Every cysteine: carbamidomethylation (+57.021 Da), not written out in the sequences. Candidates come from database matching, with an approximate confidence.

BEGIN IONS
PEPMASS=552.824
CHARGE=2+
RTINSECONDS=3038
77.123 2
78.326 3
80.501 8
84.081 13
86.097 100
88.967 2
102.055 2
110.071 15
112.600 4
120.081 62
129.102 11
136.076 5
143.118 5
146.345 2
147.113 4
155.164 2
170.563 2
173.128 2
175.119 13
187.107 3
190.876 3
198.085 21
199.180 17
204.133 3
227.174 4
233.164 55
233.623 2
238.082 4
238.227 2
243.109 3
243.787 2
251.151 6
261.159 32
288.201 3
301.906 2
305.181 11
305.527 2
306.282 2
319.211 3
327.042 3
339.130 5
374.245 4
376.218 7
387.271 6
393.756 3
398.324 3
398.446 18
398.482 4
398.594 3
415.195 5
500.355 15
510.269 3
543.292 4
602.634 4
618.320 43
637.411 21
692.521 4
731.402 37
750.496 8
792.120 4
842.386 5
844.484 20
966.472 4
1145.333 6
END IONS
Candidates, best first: {"FLIIGNAATGK": "99%"}
Calculated mass: 1103.6339 Da | Cleavages seen: 7 of 10 | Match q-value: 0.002 | Precursor neutral mass: 1103.633 Da | Residues whose order the peaks leave open: F1-L2, G5-A7
Annotation:
84.081 → K-NH3 immonium
86.097 → L/I immonium
120.081 → F immonium
129.102 → y1-H2O+
147.113 → y1+
187.107 → y2-NH3+
199.180 → LI-CO internal
204.133 → y2+
227.174 → LI internal
233.164 → a2+
243.109 → GNA internal
261.159 → b2+
305.181 → y3+
374.245 → b3+
376.218 → y4+
543.292 → y6-H2O+
618.320 → y7+
731.402 → y8+
844.484 → y9+

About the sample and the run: The specimen is from Schistosoma mansoni. Recorded for this sample: material: esophageal fragment of adult worm; time: adult, 45 days after mouse infection. The digesting enzyme was trypsin. Spectra were acquired on Q Exactive HF.